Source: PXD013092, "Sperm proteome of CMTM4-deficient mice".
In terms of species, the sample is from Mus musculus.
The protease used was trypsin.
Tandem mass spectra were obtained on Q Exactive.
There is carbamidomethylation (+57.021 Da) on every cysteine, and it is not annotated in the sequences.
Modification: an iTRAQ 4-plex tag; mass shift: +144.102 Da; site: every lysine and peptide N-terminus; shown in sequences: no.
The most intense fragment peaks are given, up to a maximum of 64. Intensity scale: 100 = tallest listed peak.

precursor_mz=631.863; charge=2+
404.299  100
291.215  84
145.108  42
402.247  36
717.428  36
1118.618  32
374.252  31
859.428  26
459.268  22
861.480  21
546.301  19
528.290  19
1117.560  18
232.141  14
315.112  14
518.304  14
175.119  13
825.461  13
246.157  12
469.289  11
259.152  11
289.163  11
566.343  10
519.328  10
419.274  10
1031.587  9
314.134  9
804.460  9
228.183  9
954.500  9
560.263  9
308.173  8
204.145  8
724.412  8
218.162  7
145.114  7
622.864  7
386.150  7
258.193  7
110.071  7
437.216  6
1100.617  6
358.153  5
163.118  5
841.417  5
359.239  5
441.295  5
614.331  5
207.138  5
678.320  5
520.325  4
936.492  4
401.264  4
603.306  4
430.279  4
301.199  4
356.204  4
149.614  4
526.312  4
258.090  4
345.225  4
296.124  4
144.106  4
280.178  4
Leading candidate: SGLGSPTDIK (prob. 99%)
Formula: C49[13C]6H95N13[15N]2O18
Cleavages seen: 8 of 9
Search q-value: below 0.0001
From protein: Cilia- and flagella-associated protein 206 (Cfap206, Q6PE87)
Protein positions: 142-151
Taxon: Mus musculus
Marked peaks:
291.22,y1+ +K
404.30,y2+ +I
519.33,y3+ +D
717.43,y5+ +PT
804.46,y6+ +S
861.48,y7+ +G
1031.59,y9+ +GL
232.14,b1+ +S
289.16,b2+ +G
402.25,b3+ +L
459.27,b4+ +G
546.30,b5+ +S
859.43,b8+ +PTD
528.29,b5-H2O+
841.42,b8-H2O+
954.50,b9-H2O+
204.15,a1+
374.25,a3+
518.30,a5+
622.86,parent-H2O++
296.12,internal PTD-H2O
314.13,internal PTD
145.11,whole tag